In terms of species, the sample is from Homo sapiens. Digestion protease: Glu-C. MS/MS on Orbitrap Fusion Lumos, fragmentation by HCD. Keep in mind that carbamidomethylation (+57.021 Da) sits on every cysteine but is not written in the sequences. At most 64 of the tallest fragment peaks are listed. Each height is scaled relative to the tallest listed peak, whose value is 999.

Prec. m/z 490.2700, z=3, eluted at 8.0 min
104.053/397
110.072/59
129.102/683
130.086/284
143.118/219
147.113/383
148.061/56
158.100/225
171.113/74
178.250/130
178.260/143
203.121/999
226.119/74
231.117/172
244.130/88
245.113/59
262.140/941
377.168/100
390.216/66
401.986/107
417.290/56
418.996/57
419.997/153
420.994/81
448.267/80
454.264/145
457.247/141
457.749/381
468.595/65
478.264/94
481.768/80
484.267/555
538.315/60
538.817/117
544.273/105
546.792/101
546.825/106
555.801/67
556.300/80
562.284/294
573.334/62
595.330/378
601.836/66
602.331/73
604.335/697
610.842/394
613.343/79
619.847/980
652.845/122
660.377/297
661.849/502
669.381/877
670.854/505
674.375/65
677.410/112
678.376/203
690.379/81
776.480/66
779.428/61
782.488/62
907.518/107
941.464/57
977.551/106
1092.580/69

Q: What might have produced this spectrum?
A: MVYRKTKGKDDK, probability 0.99

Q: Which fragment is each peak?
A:
104.053: imm M
129.102: y1-H2O
130.086: y1-NH3
147.113: y1
203.121: a2
231.117: b2
244.130: y2-H2O
245.113: y2-NH3
262.140: y2
377.168: y3
390.216: b6++
448.267: internal YRK
454.264: b7++
484.267: p-H2O+++
538.315: y9++
544.273: y5-H2O
546.825: b9++
562.284: y5
595.330: b10-H2O++
604.335: b10++
610.842: y10-H2O++
619.847: y10++
652.845: b11-H2O++
661.849: b11++
669.381: y11++
678.376: b5
690.379: y6
779.428: b6
907.518: b7